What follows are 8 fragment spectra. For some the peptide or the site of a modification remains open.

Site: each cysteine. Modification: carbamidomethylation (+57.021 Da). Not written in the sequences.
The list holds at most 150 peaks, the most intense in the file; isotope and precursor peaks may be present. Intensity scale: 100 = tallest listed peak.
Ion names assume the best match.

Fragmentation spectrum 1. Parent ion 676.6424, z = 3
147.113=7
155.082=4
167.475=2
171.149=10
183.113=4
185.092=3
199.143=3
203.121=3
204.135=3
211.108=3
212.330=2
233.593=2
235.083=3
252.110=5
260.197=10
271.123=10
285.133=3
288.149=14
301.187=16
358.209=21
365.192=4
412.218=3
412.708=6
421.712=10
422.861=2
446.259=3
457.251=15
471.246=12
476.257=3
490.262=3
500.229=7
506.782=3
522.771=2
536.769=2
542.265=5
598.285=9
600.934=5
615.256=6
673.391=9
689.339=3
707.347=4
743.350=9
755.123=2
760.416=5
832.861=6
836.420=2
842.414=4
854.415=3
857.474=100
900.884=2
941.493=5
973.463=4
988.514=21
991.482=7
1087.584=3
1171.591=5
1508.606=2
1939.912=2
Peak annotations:
ion	m/z
y1	147.113
y2	204.135
Sequence: ADDMDQIQRWTSDYVGK
Confidence in the match: 45%
Close rivals: other 55%

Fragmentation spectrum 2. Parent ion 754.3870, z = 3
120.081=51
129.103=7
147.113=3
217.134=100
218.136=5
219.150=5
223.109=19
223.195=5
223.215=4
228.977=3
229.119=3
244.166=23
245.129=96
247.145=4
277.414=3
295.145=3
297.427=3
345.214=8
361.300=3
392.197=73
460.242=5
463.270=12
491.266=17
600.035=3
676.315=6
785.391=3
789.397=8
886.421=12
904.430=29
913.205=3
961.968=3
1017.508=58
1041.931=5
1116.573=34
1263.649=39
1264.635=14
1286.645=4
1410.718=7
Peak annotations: no assignments
Sequence: unassigned

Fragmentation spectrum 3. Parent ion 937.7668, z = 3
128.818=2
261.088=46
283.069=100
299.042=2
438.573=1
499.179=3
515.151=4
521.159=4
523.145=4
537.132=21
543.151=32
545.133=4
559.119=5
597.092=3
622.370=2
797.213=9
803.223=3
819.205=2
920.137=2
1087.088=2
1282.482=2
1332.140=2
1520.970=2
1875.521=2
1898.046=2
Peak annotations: no assignments
Sequence: none found

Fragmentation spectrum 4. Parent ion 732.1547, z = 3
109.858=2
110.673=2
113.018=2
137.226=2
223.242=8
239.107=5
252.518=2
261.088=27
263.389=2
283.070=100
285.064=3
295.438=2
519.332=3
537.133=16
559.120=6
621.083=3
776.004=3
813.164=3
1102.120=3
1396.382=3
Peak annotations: no assignments
Sequence: not identified

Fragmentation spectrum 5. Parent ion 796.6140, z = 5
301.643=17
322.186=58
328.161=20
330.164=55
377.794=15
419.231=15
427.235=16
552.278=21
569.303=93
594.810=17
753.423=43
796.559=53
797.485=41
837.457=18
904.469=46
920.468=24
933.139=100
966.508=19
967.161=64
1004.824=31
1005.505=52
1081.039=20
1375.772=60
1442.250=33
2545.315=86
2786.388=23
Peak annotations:
ion	m/z
y2	322.186
int(NNV)	328.161
int(TLD)	330.164
b5-NH3	552.278
b5	569.303
b7	753.423
b8-NH3	837.457
y8	920.468
y26^3+	966.508
y27^3+	1004.824
y12	1375.772
b26-NH3	2786.388
Sequence: LQNNVLATLDTSYSGDEGVREIIDKAQKDGILAEFR
Confidence in the match: 60%
Close rivals: other 40%

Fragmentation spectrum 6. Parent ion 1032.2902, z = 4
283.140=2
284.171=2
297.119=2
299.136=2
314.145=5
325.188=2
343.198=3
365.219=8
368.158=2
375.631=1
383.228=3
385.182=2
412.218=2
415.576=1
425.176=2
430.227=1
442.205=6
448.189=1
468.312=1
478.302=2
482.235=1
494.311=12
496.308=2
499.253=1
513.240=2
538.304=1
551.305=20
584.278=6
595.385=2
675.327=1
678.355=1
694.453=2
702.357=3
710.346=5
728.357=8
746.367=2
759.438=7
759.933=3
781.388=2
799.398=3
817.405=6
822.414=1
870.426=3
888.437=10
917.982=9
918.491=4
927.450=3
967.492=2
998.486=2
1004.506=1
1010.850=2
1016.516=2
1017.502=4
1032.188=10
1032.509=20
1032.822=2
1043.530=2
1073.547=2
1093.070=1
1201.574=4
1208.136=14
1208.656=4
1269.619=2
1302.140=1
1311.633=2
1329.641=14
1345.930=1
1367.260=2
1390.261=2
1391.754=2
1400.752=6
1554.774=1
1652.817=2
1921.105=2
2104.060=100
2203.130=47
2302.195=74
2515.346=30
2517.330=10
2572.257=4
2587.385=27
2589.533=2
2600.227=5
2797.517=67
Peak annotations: no assignments
Sequence: no peptide assigned

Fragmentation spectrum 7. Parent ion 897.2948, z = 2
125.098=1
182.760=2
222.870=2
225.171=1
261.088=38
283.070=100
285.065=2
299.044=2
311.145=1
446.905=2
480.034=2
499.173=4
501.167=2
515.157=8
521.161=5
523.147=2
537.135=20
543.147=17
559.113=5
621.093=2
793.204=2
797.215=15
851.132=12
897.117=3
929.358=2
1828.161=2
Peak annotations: no assignments
Sequence: no peptide assigned

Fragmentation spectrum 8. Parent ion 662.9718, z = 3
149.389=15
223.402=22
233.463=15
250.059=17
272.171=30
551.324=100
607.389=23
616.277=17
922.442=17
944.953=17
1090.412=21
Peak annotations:
ion	m/z
y8	1090.412
Sequence: SGVAHFVAKNEYDCFDK
Confidence in the match: 60%
Close rivals: other 40%

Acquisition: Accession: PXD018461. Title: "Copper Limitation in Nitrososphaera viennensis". The specimen is from Nitrososphaera viennensis EN76. The digesting enzyme was trypsin. Acquisition instrument: Q Exactive Plus. These are deconvoluted peaks, so an ion of higher charge, the precursor included, can appear at its 1+ m/z.